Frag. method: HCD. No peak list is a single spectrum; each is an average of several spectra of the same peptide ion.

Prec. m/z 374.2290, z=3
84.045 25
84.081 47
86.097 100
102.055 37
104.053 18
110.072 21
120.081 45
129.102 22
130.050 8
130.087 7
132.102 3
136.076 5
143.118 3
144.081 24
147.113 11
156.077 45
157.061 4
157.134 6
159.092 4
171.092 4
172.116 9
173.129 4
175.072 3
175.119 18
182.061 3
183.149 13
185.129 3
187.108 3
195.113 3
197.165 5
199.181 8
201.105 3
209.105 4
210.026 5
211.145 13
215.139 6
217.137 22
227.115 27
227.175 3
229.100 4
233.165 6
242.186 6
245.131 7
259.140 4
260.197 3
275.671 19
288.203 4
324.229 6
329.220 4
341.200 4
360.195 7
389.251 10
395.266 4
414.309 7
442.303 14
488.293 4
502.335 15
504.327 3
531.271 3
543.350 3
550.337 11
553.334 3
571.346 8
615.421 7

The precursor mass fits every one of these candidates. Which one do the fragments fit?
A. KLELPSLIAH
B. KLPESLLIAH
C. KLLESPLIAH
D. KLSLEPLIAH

D; KLSLEPLIAH.

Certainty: 99%
Identified fragments: 156.077 is y1; 227.115 is y2; 550.337 is y5; 275.671 is y5(2+); 242.186 is b2; 329.220 is b3; 442.303 is b4; 571.346 is b5; 209.105 is y2-H2O; 553.334 is b5-H2O; 414.309 is a4; 543.350 is a5; 324.229 is internal-PLI; 395.266 is internal-PLIA; 84.045 is immonium E-H2O; 84.081 is immonium K-NH3; 86.097 is immonium L/I; 102.055 is immonium E; 110.072 is immonium H